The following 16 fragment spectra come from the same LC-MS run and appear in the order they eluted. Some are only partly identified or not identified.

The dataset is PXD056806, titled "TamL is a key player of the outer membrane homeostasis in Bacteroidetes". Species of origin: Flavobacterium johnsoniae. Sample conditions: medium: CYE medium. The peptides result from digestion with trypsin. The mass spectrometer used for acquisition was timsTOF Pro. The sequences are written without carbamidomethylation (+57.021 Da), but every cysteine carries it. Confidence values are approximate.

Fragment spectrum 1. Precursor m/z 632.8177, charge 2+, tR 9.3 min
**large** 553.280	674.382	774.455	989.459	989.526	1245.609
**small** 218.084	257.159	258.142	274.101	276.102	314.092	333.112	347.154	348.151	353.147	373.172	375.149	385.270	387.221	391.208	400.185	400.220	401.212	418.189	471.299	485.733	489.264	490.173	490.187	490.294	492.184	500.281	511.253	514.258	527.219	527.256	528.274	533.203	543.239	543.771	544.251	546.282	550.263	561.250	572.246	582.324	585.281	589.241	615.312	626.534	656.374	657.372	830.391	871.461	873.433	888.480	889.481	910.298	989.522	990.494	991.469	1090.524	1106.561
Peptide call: none found
A peptide near this m/z would explain some peaks: SADTDVGKVDQK/2 at m/z 631.81, with 375.149 b4; 489.264 y4; 674.382 y6; 873.433 b9; 888.480 y8; 989.526 y9

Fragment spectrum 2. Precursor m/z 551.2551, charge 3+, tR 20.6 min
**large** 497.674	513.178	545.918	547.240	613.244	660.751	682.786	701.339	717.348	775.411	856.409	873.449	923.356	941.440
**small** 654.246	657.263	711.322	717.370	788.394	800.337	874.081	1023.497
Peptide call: not identified

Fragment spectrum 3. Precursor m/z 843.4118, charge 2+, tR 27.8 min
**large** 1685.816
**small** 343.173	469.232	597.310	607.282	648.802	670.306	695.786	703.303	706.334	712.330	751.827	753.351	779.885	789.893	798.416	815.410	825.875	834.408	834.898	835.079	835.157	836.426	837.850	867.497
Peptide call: none found

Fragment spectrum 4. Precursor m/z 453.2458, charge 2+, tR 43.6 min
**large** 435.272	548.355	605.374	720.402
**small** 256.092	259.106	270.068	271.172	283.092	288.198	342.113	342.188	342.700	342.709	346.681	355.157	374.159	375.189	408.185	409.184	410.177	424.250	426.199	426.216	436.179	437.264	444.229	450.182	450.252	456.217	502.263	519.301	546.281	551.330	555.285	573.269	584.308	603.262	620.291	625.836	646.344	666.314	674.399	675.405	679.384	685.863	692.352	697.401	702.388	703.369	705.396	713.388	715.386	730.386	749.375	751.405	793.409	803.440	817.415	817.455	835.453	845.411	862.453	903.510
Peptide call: not identified

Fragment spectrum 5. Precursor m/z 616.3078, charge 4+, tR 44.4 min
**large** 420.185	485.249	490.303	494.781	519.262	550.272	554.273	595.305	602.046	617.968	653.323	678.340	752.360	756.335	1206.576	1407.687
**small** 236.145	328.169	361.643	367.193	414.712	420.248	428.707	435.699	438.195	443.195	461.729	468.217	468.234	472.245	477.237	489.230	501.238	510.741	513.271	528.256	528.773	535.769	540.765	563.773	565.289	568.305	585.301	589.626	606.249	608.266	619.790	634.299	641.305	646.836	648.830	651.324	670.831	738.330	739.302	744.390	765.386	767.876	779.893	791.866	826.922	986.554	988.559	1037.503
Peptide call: none found

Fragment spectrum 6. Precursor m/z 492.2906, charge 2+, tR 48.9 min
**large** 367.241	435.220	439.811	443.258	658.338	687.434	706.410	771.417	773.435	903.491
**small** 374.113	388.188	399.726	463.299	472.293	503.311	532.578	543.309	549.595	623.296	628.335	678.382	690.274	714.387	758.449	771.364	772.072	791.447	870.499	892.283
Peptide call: IPRLSNQR (60%)
Explained peaks: 367.241 b3; 463.299 b4-NH3; 773.435 y6; 791.447 b7-H2O; 870.499 y7

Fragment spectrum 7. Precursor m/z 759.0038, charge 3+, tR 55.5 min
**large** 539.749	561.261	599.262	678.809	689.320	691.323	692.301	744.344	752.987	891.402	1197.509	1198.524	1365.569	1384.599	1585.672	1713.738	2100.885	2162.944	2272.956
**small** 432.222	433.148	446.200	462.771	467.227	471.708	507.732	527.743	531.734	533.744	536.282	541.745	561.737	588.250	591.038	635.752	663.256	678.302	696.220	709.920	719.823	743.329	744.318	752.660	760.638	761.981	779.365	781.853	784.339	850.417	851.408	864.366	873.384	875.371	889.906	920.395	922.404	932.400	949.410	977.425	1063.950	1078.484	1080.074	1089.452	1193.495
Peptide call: unassigned
A peptide near this m/z would explain some peaks: IGEVHDGAATMDWMAQEQER/3 at m/z 758.67, with 432.222 y3; 536.282 b5; 561.261 y4; 689.320 y5; 779.365 b8; 891.402 y7; 1585.672 b15; 1713.738 b16

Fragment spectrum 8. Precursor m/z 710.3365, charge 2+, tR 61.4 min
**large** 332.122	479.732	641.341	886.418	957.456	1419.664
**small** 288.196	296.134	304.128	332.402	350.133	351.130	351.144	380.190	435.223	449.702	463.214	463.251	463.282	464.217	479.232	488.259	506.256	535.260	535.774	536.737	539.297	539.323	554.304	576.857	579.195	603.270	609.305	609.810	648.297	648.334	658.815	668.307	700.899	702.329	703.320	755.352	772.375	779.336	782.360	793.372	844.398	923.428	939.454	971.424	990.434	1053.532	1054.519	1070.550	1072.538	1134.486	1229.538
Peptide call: DSFLANMSHEIR (90%); or SDFLANMSHEIR (5%)
More than one sequence is compatible with the scan.
Mods: none
Explained peaks (top candidate): 332.122 b3-H2O; 350.133 b3; 380.190 internal-HEI; 435.223 a4; 463.214 b4; 479.232 y8²⁺; 535.774 y9²⁺; 554.304 y4; 609.305 y10²⁺; 641.341 y5; 648.297 b6; 755.352 y6-NH3; 772.375 y6; 779.336 b7; 886.418 y7; 939.454 y8-H2O; 957.456 y8; 1070.550 y9; 1419.664 precursor

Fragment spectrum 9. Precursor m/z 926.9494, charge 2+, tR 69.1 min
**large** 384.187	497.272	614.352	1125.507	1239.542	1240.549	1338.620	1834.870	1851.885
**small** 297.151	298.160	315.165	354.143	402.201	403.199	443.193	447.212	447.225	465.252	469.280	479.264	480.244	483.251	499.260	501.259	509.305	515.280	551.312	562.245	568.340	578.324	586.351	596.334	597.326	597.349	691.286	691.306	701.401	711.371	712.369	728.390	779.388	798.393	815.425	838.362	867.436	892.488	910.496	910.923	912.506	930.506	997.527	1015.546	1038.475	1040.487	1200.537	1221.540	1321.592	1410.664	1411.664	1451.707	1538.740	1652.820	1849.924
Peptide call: NSLSLVNSISFEDGNEK (45%); or NSLSLVNSISFEDANDK (45%)
More than one sequence is compatible with the scan.
Explained peaks (top candidate): 297.151 b3-H2O; 315.165 b3; 384.187 b4-H2O; 402.201 b4; 447.225 y4; 497.272 b5-H2O; 515.280 b5; 562.245 y5; 596.334 b6-H2O; 597.326 b6-NH3; 614.352 b6; 691.286 y6; 711.371 b7-NH3; 728.390 b7; 798.393 b8-NH3; 815.425 b8; 838.362 y7; 910.496 b9-H2O; 997.527 b10-H2O; 1015.546 b10; 1038.475 y9; 1125.507 y10; 1221.540 y11-H2O; 1239.542 y11; 1240.549 y11 M+1; 1321.592 y12-NH3; 1338.620 y12; 1451.707 y13; 1538.740 y14

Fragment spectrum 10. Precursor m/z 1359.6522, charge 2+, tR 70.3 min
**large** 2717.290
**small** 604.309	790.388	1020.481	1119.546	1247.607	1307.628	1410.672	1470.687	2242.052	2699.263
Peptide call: no peptide assigned
A peptide near this m/z would explain some peaks: LYAQQWTEVQYPQETQYDLTGR/2 at m/z 1359.14, with 604.309 b5; 790.388 b6; 1020.481 b8; 1119.546 b9; 1247.607 b10; 1307.628 y11; 1410.672 b11; 1470.687 y12; 2242.052 y18

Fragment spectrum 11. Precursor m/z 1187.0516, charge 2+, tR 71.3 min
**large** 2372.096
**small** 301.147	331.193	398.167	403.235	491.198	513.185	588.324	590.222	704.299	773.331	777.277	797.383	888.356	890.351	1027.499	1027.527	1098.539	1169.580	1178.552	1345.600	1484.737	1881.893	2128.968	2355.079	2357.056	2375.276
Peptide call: unknown
A peptide near this m/z would explain some peaks: LMMDPNADPFAAAPVDENAAPSK/2 at m/z 1186.55, with 491.198 b4; 773.331 b7; 888.356 b8; 1027.499 y10; 1098.539 y11; 1169.580 y12; 1345.600 b13; 1484.737 y15; 1881.893 y19

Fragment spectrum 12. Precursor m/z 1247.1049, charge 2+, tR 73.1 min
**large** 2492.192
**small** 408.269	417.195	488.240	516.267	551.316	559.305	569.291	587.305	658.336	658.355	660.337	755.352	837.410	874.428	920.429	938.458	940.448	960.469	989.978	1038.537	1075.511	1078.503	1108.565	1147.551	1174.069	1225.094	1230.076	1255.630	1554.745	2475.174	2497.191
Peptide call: unknown
A peptide near this m/z would explain some peaks: VTTDVAANTSNYFAVTGDNGSLFK/2 at m/z 1246.60, with 417.195 b4; 516.267 b5; 551.316 y5; 587.305 b6; 658.336 b7; 837.410 y8; 938.458 y9; 960.469 b10; 1108.565 y11; 1255.630 y12; 1554.745 b15

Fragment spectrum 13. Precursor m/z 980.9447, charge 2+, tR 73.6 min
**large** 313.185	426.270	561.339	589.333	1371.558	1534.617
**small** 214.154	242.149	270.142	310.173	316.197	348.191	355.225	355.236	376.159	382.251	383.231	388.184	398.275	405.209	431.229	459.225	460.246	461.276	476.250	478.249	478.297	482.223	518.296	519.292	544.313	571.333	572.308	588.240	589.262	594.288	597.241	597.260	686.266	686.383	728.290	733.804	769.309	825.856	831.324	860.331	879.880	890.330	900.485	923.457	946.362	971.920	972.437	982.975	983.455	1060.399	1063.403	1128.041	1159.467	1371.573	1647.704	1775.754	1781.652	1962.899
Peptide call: none found
A peptide near this m/z would explain some peaks: ALQLYPDVNSMMDGDYK/2 at m/z 980.44, with 310.173 y2; 313.185 b3; 426.270 b4; 482.223 y4; 589.333 b5; 686.383 b6; 728.290 y6; 900.485 b8; 946.362 y8; 1371.558 y12; 1534.617 y13; 1647.704 y14; 1775.754 y15

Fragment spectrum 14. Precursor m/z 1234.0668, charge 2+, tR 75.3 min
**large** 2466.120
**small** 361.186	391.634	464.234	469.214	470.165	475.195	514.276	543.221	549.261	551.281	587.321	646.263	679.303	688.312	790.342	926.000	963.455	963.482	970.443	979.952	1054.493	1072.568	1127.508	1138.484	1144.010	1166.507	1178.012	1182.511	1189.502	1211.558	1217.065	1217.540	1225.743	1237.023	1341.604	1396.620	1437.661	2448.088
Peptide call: no reliable match

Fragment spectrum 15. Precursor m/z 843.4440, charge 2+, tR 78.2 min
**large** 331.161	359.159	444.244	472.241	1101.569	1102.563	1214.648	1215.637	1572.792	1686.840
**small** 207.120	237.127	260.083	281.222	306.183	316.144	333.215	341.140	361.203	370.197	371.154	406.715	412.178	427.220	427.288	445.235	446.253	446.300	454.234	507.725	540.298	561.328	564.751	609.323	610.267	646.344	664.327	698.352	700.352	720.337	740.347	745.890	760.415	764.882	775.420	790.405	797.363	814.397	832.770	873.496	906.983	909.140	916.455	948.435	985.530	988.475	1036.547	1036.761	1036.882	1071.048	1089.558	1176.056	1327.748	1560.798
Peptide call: none found

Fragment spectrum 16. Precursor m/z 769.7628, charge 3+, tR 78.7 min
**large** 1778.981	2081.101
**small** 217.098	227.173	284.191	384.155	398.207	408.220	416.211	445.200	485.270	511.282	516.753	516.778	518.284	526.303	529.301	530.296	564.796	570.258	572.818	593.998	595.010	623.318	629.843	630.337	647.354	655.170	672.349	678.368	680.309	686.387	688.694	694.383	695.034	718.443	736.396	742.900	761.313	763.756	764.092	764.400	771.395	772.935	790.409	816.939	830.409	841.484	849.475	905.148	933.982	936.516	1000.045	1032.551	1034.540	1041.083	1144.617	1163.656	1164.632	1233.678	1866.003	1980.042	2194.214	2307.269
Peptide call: no confident match